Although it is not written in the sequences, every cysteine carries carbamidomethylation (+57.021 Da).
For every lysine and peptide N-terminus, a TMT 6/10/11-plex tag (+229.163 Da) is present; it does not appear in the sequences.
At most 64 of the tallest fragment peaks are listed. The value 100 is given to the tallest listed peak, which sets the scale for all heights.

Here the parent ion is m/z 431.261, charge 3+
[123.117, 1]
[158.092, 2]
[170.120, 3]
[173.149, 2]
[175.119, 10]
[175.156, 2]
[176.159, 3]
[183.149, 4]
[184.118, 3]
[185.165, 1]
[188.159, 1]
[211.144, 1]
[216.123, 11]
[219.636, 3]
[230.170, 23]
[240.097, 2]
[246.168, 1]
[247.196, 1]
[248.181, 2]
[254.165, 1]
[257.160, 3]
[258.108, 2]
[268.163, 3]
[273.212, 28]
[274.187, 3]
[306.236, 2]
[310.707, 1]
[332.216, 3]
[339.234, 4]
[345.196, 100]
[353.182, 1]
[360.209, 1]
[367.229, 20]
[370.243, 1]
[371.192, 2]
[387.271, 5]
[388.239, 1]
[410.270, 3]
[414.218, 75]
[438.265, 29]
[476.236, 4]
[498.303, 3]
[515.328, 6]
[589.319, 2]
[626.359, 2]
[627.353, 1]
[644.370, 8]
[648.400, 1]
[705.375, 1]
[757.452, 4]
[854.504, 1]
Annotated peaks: 175.119 is y1+, 274.187 is y2+, 387.271 is y3+, 515.328 is y4+, 644.370 is y5+, 757.452 is y6+, 854.504 is y7+, 367.229 is b1+, 184.118 is b1++, 438.265 is b2+, 219.636 is b2++, 268.163 is b3++, 648.400 is b4+, 158.092 is y1-NH3+, 257.160 is y2-NH3+, 370.243 is y3-NH3+, 498.303 is y4-NH3+, 626.359 is y5-H2O+, 339.234 is a1+, 410.270 is a2+, 353.182 is LEQ-H2O internal, 371.192 is LEQ internal, 230.170 is tag ion
Peptide call: HAPLEQLVR (0.99)
Modified residues: only the fixed ones
Molecular formula: C55[13C]4H99N16[15N]O15
Calculated monoisotopic mass: 1290.7611 Da
Explained intensity: 35%
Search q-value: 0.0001
Measured neutral mass: 1290.761 Da
Order not fixed by the main ion series: none

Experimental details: Species in the dataset: Homo sapiens and Mus musculus. Enzymatic digestion was performed using trypsin. Fragmentation by HCD.